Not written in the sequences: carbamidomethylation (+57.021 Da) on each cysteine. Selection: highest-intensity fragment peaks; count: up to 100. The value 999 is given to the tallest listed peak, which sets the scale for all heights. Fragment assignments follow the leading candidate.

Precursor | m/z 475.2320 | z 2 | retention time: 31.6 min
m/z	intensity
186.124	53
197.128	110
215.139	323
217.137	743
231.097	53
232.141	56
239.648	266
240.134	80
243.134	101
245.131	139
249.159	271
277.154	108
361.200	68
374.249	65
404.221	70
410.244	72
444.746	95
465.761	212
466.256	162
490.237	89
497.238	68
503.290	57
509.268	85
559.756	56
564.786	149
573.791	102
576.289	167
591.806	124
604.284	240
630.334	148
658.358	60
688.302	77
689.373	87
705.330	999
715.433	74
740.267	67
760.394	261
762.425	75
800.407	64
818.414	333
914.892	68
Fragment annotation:
* 197.128 = LT-H2O internal
* 215.139 = LT internal
* 217.137 = a2
* 245.131 = b2
* 490.237 = y3
* 604.284 = y4
* 688.302 = y5-NH3
* 705.330 = y5
* 800.407 = y6-H2O
* 818.414 = y6
First choice: MLTNWER - 0.98
Mods: none | Formula: C41H64N12O12S | Monoisotopic mass: 948.4487 Da | Error: +0.7 ppm | Backbone bonds with an ion: 4 of 6 | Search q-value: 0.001 | Protein match: peptidyl-tRNA hydrolase (CTHT_0002220, G0RZA0) | Taxon: Chaetomium thermophilum

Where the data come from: The sample was prepared from Thermochaetoides thermophila. Conditions of this sample: material: purified mitochondrial complex I. Digested with trypsin. These are HCD spectra acquired on Orbitrap Fusion Lumos.